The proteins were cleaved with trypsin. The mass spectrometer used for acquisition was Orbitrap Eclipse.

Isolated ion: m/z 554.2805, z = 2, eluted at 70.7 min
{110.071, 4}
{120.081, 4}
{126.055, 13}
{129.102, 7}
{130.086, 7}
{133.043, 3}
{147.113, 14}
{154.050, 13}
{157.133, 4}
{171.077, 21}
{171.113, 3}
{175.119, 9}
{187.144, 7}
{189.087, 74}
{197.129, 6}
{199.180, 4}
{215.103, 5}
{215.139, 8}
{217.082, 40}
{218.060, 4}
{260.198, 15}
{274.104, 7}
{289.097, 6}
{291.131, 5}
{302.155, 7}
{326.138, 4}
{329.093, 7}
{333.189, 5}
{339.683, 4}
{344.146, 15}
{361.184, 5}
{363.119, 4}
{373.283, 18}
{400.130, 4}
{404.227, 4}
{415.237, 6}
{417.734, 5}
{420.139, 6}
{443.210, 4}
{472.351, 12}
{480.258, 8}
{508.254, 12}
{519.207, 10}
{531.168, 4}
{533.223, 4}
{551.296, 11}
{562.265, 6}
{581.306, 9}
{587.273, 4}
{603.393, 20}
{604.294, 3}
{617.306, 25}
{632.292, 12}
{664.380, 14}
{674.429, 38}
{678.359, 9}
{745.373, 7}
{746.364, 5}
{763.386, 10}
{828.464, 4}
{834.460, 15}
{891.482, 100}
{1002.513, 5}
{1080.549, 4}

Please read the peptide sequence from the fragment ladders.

The precursor ion at m/z 554.2805 carries charge 2+, so its neutral mass is 1106.546 Da.

The y ions, taken from the C-terminus, build up from water plus a proton (19.018):
y1 147.113: +128.095 = K
y2 260.198: +113.085 = L/I
y3 373.283: +113.085 = L/I
y4 472.351: +99.068 = V
y5 603.393: +131.042 = M
y6 674.429: +71.036 = A
y7 834.460: +160.031 = C(+57.02)
y8 891.482: +57.022 = G
What remains between the final y ion and the whole peptide (MH+)? 216.07 = a gap that fits D + T, or E + S (order open)

In the b series, reading runs from the N-terminus and begins at a proton (1.007):
b2 217.082: +216.075 = a gap that fits D + T, or E + S (order open)
b3 274.104: +57.022 = G

Combined: [216.075]GC(cam)AMVLLK. These steps give only the mass of each gap. Mass does not tell L from I, so L stands for either.

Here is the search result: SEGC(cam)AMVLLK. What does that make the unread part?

SE weighs 216.075, for the gap of 216.075.
Whole peptide: calculated 1106.546 Da, measured 1106.546.

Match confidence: near certain
Interpreted peaks: y1-H2O (129.102), y1-NH3 (130.086), imm. C(cam) (133.043), y1 (147.113), a2 (189.087), b2 (217.082), internal GC(cam) (218.060), y2 (260.198), b3 (274.104), internal GC(cam)A (289.097), internal AMV (302.155), internal C(cam)AM (363.119), y3 (373.283), internal AMVL (415.237), y7^2 (417.734), internal GC(cam)AM (420.139), y4 (472.351), y5 (603.393), y6 (674.429), y7 (834.460), y8 (891.482), y9-H2O (1002.513)
Likely interfering peptide: VDEVLFATGR (2+, m/z 553.80): y1 (175.119), b2 (215.103), y3 (333.189), b3 (344.146), y4 (404.227), y5 (551.296), y6 (664.380)